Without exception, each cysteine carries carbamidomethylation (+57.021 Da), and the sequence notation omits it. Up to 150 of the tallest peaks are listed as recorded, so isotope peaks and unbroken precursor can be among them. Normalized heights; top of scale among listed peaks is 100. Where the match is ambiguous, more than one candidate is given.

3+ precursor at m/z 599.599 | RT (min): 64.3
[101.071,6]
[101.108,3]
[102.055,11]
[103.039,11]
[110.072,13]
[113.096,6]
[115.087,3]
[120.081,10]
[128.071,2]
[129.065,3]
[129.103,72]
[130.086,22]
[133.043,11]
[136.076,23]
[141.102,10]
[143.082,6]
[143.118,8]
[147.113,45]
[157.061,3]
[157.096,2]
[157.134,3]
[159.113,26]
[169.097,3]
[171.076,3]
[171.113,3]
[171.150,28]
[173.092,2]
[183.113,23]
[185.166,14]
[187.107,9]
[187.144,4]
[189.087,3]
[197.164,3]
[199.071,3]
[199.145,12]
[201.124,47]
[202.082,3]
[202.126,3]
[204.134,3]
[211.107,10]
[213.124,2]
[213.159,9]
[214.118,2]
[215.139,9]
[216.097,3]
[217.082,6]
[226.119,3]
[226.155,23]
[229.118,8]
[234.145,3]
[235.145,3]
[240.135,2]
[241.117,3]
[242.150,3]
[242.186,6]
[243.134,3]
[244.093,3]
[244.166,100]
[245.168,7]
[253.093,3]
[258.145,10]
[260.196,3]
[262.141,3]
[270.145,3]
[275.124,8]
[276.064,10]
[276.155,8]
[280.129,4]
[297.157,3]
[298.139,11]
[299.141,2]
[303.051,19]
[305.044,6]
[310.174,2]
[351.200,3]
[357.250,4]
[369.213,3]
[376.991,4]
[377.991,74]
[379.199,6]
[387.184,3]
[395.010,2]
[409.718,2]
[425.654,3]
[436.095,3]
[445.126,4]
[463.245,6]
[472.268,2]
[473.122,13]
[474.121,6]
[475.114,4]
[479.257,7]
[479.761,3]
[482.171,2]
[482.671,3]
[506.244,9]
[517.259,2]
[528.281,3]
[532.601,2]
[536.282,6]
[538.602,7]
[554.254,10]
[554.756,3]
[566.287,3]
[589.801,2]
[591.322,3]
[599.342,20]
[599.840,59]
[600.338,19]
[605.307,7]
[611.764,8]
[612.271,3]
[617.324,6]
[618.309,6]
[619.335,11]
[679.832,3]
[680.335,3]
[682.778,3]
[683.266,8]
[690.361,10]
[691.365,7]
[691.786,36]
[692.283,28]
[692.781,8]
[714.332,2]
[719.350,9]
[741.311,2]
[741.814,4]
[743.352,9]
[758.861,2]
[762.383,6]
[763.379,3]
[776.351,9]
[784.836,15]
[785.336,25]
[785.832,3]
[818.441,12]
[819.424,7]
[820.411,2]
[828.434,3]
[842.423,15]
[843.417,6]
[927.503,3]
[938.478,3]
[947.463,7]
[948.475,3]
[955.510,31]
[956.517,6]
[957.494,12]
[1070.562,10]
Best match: EVSVCDCEGAAGVCRK
Assignment confidence: 0.99
Monoisotopic mass: 1795.7651 Da; Intensity explained: 31%; Bond coverage: 10 of 15; Source protein: Cadherin-1 (CDH1, P12830); Neutral mass: 1795.775 Da; Order taken from the database: E1-V2, G9-A11, G12-V13, C14-R15
Ions assigned:
101.108,K immonium
102.055,a1+
129.103,y1-H2O+
130.086,y1-NH3+
133.043,C(cam) immonium
147.113,y1+
201.124,a2+
202.126,a2+ iso1
211.107,b2-H2O+
229.118,b2+
298.139,b3-H2O+
299.141,b3-H2O+ iso1
310.174,y5++
409.718,y8++
436.095,internal-CDC
463.245,y3+
554.254,y10++
554.756,y10++ iso1
611.764,y11++
612.271,y11++ iso1
619.335,y5+
682.778,y12-H2O++
683.266,y12-NH3++
691.786,y12++
692.283,y12++ iso1
692.781,y12++ iso2
741.311,y13++
741.814,y13++ iso1
784.836,y14++
785.336,y14++ iso1
785.832,y14++ iso2
818.441,y8+
947.463,y9+

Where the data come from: Organism: Homo sapiens. The sample: material: colorectal tissue, microdissected cells (FFPE); clinical group: adenoma. Ions fragmented via HCD.